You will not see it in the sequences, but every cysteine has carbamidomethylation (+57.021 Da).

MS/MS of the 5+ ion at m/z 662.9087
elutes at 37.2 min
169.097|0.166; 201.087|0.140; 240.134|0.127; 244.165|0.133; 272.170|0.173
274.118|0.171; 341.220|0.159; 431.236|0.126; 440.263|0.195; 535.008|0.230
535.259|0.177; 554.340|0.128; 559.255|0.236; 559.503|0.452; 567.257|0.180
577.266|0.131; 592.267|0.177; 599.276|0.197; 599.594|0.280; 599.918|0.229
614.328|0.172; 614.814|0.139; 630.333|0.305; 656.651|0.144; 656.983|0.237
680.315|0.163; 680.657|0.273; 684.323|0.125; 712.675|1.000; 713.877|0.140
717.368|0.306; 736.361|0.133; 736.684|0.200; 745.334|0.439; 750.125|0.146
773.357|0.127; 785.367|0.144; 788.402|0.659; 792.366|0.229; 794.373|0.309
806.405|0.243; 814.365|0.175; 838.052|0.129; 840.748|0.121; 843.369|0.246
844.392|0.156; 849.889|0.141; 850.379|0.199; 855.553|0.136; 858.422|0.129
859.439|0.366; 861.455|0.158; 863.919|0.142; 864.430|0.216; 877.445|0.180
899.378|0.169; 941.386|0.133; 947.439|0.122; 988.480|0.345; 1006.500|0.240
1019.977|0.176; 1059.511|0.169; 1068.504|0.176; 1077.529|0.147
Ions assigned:
y2 +PK 244.165
y3 +P 341.220
y16^2 863.919
y21^3 745.334
b8 806.405
b9 +A 877.445
b10 +E 1006.500
b11 +A 1077.529
y20-H3PO4^2 1019.977
y21-H3PO4^2 1068.504
b7-H2O 717.368
b8-H2O 788.402
b9-H2O 859.439
b10-H2O 988.480
b11-H2O 1059.511
int. PAA 240.134
Assignment: ESPRPPAAAEAPAGS(ph)DGEDGGRRDFVEAPPPK (very likely, 90%)
Mods: phosphorylation on S15
Monoisotopic mass: 3309.5052 Da
Backbone bonds with an ion: 7 of 31
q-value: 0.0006
Protein's organism: Mus musculus
Observed mass: 3309.507 Da
Order not fixed by the main ion series: E1-A8, P12-D16, G17-P29, P31-K32

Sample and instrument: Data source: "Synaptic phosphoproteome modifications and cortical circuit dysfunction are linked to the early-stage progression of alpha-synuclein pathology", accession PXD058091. The sample was sourced from Mus musculus. Protease for the digest: trypsin. These are HCD spectra acquired on Orbitrap Fusion Lumos.